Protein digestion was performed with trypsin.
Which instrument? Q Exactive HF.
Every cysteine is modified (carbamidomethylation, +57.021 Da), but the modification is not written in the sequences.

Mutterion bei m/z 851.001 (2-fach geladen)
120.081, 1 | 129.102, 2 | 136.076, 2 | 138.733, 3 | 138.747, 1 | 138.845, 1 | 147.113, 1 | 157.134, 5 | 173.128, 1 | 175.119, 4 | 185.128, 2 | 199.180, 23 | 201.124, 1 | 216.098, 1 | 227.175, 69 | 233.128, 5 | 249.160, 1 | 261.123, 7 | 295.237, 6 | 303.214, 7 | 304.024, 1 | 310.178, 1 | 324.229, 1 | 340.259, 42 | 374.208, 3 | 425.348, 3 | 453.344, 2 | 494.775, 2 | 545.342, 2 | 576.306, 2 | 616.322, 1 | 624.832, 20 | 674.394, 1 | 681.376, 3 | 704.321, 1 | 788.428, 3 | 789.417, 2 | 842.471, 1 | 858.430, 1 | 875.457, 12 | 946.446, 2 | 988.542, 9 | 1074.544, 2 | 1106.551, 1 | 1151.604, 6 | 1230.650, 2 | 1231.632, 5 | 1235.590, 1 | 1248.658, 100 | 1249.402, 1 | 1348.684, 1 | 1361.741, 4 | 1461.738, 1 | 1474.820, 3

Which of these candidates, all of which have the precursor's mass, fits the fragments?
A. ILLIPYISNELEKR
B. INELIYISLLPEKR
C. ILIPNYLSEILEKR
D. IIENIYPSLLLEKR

A fits best.

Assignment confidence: near certain, 99%
Ion assignments: imm. Y = 136.076, internal IS-CO = 173.128, y1 = 175.119, a2 = 199.180, internal IS = 201.124, b2 = 227.175, internal PY-CO = 233.128, internal PY = 261.123, y2 = 303.214, internal LIP = 324.229, b3 = 340.259, internal IPY = 374.208, a4 = 425.348, b4 = 453.344, y8++ = 494.775, y4 = 545.342, y9++ = 576.306, y10-NH3++ = 616.322, y10++ = 624.832, y11++ = 681.376, internal PYISNE = 704.321, y6 = 788.428, y7-NH3 = 858.430, y7 = 875.457, y8 = 988.542, y9 = 1151.604, y10-H2O = 1230.650, y10-NH3 = 1231.632, y10 = 1248.658, y11 = 1361.741, y12 = 1474.820